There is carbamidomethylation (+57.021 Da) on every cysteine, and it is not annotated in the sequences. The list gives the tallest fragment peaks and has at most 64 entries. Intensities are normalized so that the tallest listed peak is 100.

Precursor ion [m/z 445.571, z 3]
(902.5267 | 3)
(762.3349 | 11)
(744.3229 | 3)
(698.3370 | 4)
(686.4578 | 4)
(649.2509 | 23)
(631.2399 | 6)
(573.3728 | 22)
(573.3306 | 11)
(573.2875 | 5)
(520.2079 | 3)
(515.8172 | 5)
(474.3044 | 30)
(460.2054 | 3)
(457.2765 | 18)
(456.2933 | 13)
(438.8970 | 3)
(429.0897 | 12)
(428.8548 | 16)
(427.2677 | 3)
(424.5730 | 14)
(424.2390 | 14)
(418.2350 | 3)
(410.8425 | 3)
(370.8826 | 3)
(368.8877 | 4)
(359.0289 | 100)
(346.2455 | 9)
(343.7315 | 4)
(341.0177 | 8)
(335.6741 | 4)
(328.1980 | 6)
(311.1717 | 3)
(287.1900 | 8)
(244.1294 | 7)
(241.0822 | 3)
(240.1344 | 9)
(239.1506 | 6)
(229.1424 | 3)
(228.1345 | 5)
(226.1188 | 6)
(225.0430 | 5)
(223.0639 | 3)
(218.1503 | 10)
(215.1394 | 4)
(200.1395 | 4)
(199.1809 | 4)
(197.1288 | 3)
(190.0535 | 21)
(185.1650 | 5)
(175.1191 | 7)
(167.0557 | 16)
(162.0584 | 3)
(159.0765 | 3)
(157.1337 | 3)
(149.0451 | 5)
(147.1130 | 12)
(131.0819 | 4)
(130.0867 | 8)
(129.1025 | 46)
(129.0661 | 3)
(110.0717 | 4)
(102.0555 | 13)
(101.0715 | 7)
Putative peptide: (+42.01)-M(+15.99)DKSELVQKAK
Conf.: high, 99%
Modifications: acetylation on the N-terminus and oxidation on M1 | Bond coverage: 10 of 10 | From protein: 14-3-3 protein beta/alpha (YWHAB, P31946) | Residues: 3-13 | Residues the ladder does not order: none
Labelled peaks:
imm(Q)	101.0715
imm(E)	102.0555
y1-H2O+	129.1025
y1-NH3+	130.0867
y1+	147.1130
a1+	162.0584
b1+	190.0535
y2-H2O+	200.1395
y2+	218.1503
y4-NH3++	229.1424
b2-CH4SO+	241.0822
y5++	287.1900
int. QKA	328.1980
y6++	343.7315
y3+	346.2455
parent-CH4SO+++	424.2390
parent-CH4SO+++ isotope	424.5730
int. VQKA	427.2677
y4-H2O+	456.2933
y4-NH3+	457.2765
int. DKSE	460.2054
y4+	474.3044
y9++	515.8172
b4+	520.2079
y10++	573.3306
y5+	573.3728
b5-H2O+	631.2399
b5+	649.2509
y6+	686.4578
b6-CH4SO+	698.3370
b6-H2O+	744.3229
b6+	762.3349
y8+	902.5267

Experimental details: Material from Homo sapiens was analysed. Experimental condition: strain: K562; material: cytoplasmic fraction; extract: total protein; method: nanoLC-MS/MS Q Exactive Plus, data-dependent. Method used for fragmentation: HCD.